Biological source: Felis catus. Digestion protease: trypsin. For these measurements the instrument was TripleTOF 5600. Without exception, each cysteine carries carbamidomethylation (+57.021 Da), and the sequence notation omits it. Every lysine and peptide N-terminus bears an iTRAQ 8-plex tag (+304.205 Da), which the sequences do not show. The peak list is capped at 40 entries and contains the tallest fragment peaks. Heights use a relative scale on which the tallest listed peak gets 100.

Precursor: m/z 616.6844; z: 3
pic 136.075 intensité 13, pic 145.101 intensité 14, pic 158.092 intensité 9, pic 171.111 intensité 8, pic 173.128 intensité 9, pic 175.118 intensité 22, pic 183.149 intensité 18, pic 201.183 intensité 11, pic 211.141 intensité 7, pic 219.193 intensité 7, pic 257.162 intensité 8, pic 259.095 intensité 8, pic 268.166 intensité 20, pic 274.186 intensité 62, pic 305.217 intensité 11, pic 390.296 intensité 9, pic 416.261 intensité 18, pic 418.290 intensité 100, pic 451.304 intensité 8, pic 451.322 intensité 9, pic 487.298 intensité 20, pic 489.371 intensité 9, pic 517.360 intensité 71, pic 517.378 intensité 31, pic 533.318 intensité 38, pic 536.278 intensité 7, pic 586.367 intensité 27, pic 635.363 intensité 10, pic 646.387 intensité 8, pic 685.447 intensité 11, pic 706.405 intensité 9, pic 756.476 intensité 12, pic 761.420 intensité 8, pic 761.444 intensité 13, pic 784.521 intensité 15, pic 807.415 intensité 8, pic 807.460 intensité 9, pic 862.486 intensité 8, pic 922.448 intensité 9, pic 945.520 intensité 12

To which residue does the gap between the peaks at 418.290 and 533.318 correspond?
The spacing of 115.028 matches aspartate (D), whose residue mass is 115.027.

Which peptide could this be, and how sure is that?
LDLDTTEAVVAGIAR 99%

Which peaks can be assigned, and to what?
158.092 y1-17, 171.111 int(AV), 175.118 y1, 390.296 a1, 416.261 y4, 418.290 b1, 487.298 y5, 533.318 b2, 586.367 y6, 685.447 y7, 756.476 y8, 761.444 b4, 862.486 b5, 945.520 b6-18